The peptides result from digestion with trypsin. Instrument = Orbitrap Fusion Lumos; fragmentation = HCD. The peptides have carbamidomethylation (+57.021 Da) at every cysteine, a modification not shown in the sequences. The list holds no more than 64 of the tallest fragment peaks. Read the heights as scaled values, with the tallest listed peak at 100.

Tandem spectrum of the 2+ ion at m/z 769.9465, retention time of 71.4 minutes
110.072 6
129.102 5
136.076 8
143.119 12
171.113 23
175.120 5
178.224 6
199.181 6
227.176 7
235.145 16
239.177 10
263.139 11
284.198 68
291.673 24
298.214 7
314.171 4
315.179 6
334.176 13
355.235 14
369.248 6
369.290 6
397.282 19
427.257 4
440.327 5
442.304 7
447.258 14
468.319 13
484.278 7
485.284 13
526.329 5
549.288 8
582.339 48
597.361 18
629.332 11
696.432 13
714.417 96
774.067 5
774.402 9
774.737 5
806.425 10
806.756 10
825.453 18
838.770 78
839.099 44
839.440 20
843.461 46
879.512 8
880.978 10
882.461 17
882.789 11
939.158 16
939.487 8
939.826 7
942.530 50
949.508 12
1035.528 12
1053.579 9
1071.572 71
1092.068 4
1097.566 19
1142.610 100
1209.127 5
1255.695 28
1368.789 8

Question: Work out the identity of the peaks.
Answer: {"447.258": "y4", "714.417": "y7", "843.461": "y8", "942.530": "y9", "1071.572": "y10", "1142.610": "y11", "1255.695": "y12", "1368.789": "y13", "171.113": "b2", "284.198": "b3", "397.282": "b4", "468.319": "b5", "597.361": "b6", "696.432": "b7", "129.102": "y1-H2O", "825.453": "y8-H2O", "143.119": "a2", "369.290": "a4", "440.327": "a5", "199.181": "int(LL-CO)", "227.176": "int(LL)", "298.214": "int(LLA)", "314.171": "int(LAE)", "427.257": "int(LLAE)"}

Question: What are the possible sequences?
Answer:
* AVLLAEVEPGLTAQK (99%)

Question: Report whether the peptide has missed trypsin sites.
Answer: No missed cleavages.

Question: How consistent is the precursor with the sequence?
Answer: Calculation gives m/z 769.9431, hence an error of +4.5 ppm.

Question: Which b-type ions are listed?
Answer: b2, b3, b4, b5, b6 and b7.